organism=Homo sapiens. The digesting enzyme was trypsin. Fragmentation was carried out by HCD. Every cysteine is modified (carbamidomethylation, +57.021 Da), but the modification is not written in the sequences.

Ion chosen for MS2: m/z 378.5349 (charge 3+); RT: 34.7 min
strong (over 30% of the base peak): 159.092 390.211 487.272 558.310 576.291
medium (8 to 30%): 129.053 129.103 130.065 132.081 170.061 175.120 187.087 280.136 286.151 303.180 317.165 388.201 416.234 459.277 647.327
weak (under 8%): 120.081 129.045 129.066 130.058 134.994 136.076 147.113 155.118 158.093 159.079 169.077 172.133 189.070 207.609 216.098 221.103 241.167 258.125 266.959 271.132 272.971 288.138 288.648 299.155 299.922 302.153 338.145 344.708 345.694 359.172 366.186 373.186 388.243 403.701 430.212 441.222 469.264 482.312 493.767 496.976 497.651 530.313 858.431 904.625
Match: KGMVAAWSQR - confident, 99%
Modifications: none; Precursor error: +1.5 ppm; Backbone bonds with an ion: 7 of 9; Protein match: Ribosyldihydronicotinamide dehydrogenase [quinone] (NQO2, P16083); Protein positions: 202-211; Taxon: Homo sapiens; Observed mass: 1132.583 Da; Order taken from the database: K1-M3
Peak annotations: 158.093 [y(1)-NH3] | 159.092 [imm W] | 175.120 [y(1)] | 189.070 [internal GM] | 216.098 [internal SQ] | 258.125 [internal AW] | 280.136 [y(4)-NH3++] | 286.151 [y(2)-NH3] | 288.138 [internal GMV] | 288.648 [y(4)++] | 299.155 [b(3)-H2O] | 302.153 [internal MVA] | 303.180 [y(2)] | 317.165 [b(3)] | 373.186 [y(3)-NH3] | 390.211 [y(3)] | 416.234 [b(4)] | 459.277 [a(5)] | 469.264 [b(5)-H2O] | 487.272 [b(5)] | 530.313 [a(6)] | 558.310 [b(6)] | 576.291 [y(4)] | 647.327 [y(5)]